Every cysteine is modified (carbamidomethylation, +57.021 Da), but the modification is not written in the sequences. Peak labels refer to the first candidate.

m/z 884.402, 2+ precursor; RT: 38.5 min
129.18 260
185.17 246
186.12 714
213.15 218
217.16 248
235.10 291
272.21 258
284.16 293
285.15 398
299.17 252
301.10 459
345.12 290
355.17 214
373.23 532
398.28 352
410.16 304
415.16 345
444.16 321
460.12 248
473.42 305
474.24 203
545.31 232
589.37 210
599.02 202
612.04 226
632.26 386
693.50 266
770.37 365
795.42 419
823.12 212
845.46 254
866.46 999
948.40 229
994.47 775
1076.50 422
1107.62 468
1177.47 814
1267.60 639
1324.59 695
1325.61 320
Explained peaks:
866.46 → y8
994.47 → y9
1267.60 → y11
373.23 → y3
1107.62 → y10
795.42 → y7
632.26 → y6
545.31 → y10-H2O++
355.17 → y3-H2O
474.24 → y4
Putative IDs:
1) AENDACLQAYGTTPTR, secure
Explained intensity: 33%
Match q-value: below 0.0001
From protein: Formiminoglutamate deiminase (hutF, A0QRN5)
Residues: 234-249
Order not fixed by the main ion series: A1-A5, G11-T12, P14-R16

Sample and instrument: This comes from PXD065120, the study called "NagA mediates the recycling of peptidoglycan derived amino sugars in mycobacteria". The material is from Mycolicibacterium smegmatis. Sample details: material: whole cells; medium: Middlebrook 7H9; time: mid-exponential phase (OD600 0.8); genotype: nagA deletion mutant. The sample was digested using trypsin. MS used: Orbitrap Fusion. Expect fragment mass errors of up to 0.5 m/z.